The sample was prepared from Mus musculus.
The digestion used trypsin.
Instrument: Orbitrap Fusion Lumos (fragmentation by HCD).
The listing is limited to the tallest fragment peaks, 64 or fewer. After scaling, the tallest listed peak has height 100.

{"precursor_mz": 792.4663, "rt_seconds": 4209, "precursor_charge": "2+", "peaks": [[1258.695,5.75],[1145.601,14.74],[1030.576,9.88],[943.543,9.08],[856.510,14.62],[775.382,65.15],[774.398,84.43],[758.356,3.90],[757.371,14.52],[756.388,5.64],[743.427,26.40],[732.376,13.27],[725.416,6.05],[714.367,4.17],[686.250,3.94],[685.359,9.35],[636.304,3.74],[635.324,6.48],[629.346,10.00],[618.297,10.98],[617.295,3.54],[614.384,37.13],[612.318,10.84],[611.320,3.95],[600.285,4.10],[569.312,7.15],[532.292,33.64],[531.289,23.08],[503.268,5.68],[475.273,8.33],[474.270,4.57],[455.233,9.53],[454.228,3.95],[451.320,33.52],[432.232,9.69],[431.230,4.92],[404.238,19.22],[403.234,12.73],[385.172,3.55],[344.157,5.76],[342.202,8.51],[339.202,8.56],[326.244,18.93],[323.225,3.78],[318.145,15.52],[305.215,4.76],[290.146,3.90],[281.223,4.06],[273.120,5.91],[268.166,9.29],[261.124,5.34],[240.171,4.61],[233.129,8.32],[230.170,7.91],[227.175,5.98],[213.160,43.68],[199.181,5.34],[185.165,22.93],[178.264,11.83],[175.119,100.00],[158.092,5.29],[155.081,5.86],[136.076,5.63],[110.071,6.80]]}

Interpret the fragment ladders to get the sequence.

The precursor m/z of 792.4663 at charge 2+ translates to a neutral mass of 1582.918 Da.

Series: y; read from: C-terminus; start: water plus a proton (19.018):
y1 451.320: +432.302 = K(+304.21)
y2 614.384: +163.064 = Y
y3 743.427: +129.043 = E
y4 856.510: +113.083 = L/I
y5 943.543: +87.033 = S
y6 1030.576: +87.033 = S
y7 1145.601: +115.025 = D
y8 1258.695: +113.094 = L/I
Remainder from the last y ion to MH+: 325.23 = a stretch of undetermined residues

b series | from N-terminus | start H+ (1.007):
b2 213.160: +212.153 = a gap that may be L/I + V (this step gives no order)
b3 326.244: +113.084 = L/I

From these steps alone: (212.153 Da)LLDSSLEYK[TMTpro]. L is written for L/I.

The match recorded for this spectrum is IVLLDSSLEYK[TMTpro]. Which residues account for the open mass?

Gap 212.153 -> IV (212.152)
Peptide mass: 1582.914 Da (calculated).

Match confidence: 0.99
Annotation: Imm-Y 136.076, a2 185.165, b2 213.160, tag ion 305.215, b3 326.244, int. LLD 342.202, y1 451.320, y2 614.384, y3-H2O 725.416, y3 743.427, y4 856.510, y5 943.543, y6 1030.576, y7 1145.601, y8 1258.695